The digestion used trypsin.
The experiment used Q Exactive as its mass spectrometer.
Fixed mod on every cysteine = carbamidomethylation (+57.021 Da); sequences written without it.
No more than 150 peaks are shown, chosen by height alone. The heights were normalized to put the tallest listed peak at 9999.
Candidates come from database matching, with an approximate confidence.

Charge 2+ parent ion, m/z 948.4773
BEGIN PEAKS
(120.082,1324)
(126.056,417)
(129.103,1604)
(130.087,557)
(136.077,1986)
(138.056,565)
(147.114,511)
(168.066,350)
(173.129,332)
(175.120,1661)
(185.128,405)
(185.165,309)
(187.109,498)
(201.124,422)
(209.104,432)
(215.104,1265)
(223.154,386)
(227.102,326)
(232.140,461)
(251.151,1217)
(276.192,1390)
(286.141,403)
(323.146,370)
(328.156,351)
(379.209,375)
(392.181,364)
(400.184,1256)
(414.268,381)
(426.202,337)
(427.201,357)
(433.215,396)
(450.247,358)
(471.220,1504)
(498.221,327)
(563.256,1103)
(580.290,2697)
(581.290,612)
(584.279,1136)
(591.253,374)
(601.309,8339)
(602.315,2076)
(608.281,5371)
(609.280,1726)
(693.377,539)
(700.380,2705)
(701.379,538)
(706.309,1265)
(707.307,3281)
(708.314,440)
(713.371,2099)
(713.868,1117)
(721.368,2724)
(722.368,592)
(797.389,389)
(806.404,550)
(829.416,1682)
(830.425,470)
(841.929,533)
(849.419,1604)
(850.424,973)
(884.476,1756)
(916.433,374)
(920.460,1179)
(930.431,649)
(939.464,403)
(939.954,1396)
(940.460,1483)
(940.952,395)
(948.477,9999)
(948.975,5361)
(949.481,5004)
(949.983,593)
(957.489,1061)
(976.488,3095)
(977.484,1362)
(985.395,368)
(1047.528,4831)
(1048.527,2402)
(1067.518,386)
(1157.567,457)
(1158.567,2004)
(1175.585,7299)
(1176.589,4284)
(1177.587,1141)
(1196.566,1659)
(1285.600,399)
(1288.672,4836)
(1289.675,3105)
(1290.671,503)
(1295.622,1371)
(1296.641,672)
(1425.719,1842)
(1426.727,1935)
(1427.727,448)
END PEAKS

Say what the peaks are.
y1 +R 175.12
y2 +G 232.14
y6 601.31
y7 +V 700.38
y8 +E 829.42
y9 +F 976.49
y10 +A 1047.53
y11 +Q 1175.59
y12 +I 1288.67
y13 +H 1425.72
y13(2+) 713.37
b2 +DV 215.10
b3 +A 286.14
b4 +N 400.18
b5 +A 471.22
b6 +H 608.28
b7 +I 721.37
b8 +Q 849.42
b9 +A 920.46
b10 +F 1067.52
b11 +E 1196.57
b12 +V 1295.62
y6-17 584.28
y11-18 1157.57
y11-17 1158.57
y15-17(2+) 797.39
b6-17 591.25
a2 187.11
a6 580.29
precursor-18(2+) 939.46
precursor-17(2+) 939.95
precursor(2+) 948.48
internal AH 209.10
internal HI-28 223.15
internal HI 251.15
internal NAH 323.15
internal HIQ 379.21
internal AHIQ 450.25
F immonium 120.08
a6+i 581.29
y6+i 602.32
b6+i 609.28
y7+i 701.38
y13(2+)+i 713.87
b7+i 722.37
y8+i 830.43
b8+i 850.42
precursor-17(2+)+i 940.46
precursor(2+)+i 948.98
precursor(2+)+2i 949.48
precursor(2+)+3i 949.98
y9+i 977.48
y10+i 1048.53
y11+i 1176.59
y11+2i 1177.59
y12+i 1289.68
y12+2i 1290.67
y13+i 1426.73
y13+2i 1427.73

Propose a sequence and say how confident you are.
#1 DVANAHIQAFEVPSANGR	very strong

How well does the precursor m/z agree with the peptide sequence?
m/z calculated: 948.4716. Resulting error: +6.0 ppm.